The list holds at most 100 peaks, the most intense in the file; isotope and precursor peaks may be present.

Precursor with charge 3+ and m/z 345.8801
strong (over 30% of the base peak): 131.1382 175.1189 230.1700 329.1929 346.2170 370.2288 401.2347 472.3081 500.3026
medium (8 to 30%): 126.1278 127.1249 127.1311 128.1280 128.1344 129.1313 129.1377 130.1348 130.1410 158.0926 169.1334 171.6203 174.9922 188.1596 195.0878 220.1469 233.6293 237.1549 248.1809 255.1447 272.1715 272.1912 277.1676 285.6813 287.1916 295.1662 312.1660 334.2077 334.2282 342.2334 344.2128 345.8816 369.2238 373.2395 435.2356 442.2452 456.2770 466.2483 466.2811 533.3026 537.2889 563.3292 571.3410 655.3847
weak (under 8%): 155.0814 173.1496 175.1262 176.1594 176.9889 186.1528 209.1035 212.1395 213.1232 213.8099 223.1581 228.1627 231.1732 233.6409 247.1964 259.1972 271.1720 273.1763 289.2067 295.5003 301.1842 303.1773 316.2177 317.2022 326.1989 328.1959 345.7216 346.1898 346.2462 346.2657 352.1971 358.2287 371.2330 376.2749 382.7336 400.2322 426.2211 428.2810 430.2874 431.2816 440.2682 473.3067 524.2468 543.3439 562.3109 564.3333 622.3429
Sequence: [TMT6plex]-SPRPPPR
Match confidence: 0.60
Could also be: [TMT6plex]-SRPPPPR, 0.25; [TMT6plex]-PRSPPPR, 0.05
Annotated peaks for the first candidate:
ion	m/z
tag reporter	126.1278
tag reporter	127.1249
tag reporter	127.1311
tag reporter	128.1280
tag reporter	128.1344
tag reporter	129.1313
tag reporter	129.1377
tag reporter	130.1348
tag reporter	130.1410
tag reporter	131.1382
y1-NH3	158.0926
y1	175.1189
intact tag	230.1700
intact tag+i	231.1732
y4²⁺	233.6409
y2-NH3	255.1447
y2	272.1715
b3-NH3²⁺	277.1676
b3²⁺	285.6813
a1	289.2067
y5-NH3²⁺	303.1773
b1	317.2022
b4²⁺	334.2077
prec³⁺	345.8816
y3-NH3	352.1971
y3	369.2238
b5²⁺	382.7336
y4	466.2811
Likely interfering peptide: [TMT6plex]-GGGVAHGPR [z=3] - y3 329.1929, b2 344.2128, b3 401.2347, y4 466.2483, b4 500.3026, y5 537.2889, b5 571.3410

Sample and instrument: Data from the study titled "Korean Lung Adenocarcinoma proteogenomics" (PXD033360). Sample origin: Homo sapiens. Conditions of this sample: material: lung tissue; clinical group: never-smoker lung adenocarcinoma without EGFR or ALK alteration; extract: tryptic peptides, high-pH reversed-phase fraction, global proteome; fraction: 3. Digestion: trypsin. Setup: Q Exactive, HCD.